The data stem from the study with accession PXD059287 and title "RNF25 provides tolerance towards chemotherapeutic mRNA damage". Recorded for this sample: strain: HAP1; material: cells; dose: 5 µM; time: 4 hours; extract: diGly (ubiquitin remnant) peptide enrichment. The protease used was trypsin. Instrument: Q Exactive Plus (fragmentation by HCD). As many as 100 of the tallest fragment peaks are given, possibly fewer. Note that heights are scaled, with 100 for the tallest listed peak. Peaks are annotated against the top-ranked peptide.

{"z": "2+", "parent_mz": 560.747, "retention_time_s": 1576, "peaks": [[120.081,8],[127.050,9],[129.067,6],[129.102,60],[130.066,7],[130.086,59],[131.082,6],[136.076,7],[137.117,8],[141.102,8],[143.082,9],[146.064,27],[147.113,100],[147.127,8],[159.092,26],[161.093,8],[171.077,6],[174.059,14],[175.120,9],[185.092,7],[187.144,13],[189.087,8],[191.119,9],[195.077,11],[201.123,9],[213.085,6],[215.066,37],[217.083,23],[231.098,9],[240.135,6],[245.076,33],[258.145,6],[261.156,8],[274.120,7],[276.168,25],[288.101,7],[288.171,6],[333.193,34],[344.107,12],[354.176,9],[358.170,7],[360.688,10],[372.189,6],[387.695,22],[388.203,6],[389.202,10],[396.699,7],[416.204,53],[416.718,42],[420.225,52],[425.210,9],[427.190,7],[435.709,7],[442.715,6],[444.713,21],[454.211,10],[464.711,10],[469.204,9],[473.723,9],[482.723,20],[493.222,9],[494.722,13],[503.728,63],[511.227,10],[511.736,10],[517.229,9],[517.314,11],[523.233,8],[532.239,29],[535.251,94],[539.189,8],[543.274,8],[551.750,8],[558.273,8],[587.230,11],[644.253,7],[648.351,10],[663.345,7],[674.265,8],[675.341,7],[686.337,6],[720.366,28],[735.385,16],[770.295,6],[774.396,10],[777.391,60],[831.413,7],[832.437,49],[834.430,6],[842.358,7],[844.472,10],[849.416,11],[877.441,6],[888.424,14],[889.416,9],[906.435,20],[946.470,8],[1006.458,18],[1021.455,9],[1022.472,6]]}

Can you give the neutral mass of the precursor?
1119.479 Da, calculated as (m/z − 1.00728) × 2.

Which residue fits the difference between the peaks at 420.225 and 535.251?
Between the peaks lies a gap of 115.026, matching aspartate (D), for which the residue mass is 115.027.

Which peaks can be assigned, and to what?
129.10 y1-H2O, 130.09 y1-NH3, 147.11 y1, 159.09 immonium W, 215.07 b2, 333.19 y2, 344.11 b3, 389.20 y5++, 420.23 y3, 444.71 y6-H2O++, 535.25 y4, 551.75 precursor-H2O++, 770.30 b6-H2O, 777.39 y5, 888.42 y6-H2O, 906.44 y6, 1021.46 y7

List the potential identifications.
[Acetyl]-GDEK[GG]DSWK 0.99